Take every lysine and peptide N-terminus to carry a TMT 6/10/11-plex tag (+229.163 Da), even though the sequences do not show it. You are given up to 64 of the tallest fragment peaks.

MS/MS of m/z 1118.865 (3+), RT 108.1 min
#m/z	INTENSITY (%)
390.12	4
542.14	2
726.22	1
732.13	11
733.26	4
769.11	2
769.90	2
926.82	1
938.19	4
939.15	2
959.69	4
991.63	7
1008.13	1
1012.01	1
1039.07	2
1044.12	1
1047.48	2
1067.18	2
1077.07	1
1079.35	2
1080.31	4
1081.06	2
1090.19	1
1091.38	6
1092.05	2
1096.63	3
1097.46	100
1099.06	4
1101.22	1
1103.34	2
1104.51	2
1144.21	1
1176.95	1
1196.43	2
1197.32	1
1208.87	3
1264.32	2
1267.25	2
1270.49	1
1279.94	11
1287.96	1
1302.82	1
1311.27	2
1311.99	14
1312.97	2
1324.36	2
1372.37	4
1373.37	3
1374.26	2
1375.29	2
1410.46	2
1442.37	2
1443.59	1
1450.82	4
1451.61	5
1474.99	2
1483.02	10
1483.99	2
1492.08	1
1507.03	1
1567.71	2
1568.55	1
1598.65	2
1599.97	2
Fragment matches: y4 = 390.12, y8 = 732.13, y11 = 1047.48, y12 = 1104.51, y25^2 = 1208.87, y30^2 = 1451.61, b13^2 = 769.90, b24^2 = 1311.99, b28^2 = 1483.02, y8 iso1 = 733.26
Ranked matches:
- LQ(-nh3)AALDDEEAGGRPAM(ox)EPGNGSLDLGGDSAGR, 25%
- anything else, 75%

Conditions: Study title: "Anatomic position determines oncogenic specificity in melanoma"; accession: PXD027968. Sample from Homo sapiens. Recorded for this sample: strain: WM3918; material: melanoma cells; genotype: CRKL overexpression; extract: anti-V5 immunoprecipitation; multiplexed groups: V5-tagged CRKL bait (6 replicates) and untagged CRKL control (5 replicates). The peptides come from proteins digested with trypsin. Fragmentation: CID; instrument: Orbitrap Fusion Lumos. Low-resolution MS/MS; allow 0.5 m/z on fragment masses.